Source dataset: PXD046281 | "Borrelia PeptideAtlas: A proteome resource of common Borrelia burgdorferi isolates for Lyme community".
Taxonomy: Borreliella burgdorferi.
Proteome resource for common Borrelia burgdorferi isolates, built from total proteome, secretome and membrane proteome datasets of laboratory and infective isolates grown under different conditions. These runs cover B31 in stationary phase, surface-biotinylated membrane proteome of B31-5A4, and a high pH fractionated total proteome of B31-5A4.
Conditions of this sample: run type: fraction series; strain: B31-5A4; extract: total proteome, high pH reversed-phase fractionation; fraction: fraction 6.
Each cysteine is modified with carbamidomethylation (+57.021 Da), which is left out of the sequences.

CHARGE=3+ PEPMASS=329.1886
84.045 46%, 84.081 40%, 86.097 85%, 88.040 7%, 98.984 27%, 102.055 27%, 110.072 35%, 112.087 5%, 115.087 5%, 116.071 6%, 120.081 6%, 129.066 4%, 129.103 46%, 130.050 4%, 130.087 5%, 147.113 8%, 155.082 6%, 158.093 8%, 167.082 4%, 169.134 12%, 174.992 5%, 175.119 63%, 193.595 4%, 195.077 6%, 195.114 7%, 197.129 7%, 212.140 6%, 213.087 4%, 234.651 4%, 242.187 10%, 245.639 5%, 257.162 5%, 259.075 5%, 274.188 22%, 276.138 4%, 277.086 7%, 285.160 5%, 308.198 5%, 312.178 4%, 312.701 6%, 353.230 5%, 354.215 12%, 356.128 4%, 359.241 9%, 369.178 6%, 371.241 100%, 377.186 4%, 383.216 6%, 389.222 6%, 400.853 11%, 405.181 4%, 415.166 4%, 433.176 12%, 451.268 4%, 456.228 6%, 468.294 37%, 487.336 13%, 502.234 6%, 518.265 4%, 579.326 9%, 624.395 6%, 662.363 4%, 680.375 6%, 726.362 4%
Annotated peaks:
175.119	y1 +R
274.188	y2 +V
371.241	y3 +P
468.294	y4 +P
234.651	y4++
242.187	b2 +LK
389.222	b3 +M[Oxidation]
195.114	b3++
518.265	b4 +E
158.093	y1-NH3
257.162	y2-NH3
353.230	y3-H2O
354.215	y3-NH3
451.268	y4-NH3
579.326	y5-H2O
680.375	y6-CH4SO
726.362	y6-H2O
169.134	internal PV-CO
197.129	internal PV
259.075	internal M[Oxidation]E-H2O
276.138	internal KM[Oxidation]
277.086	internal M[Oxidation]E
405.181	internal KM[Oxidation]E
502.234	internal KM[Oxidation]EP
84.045	immonium E-H2O
84.081	immonium K-NH3
86.097	immonium L/I
102.055	immonium E
112.087	immonium R-NH3
Hits:
  LKM[Oxidation]EPPVR	98%
PTMs: oxidation on M3
Calculated mass: 984.5426 Da
Matched intensity: 65%
Precursor neutral mass: 984.544 Da
Order not shown by the fragments: L1-K2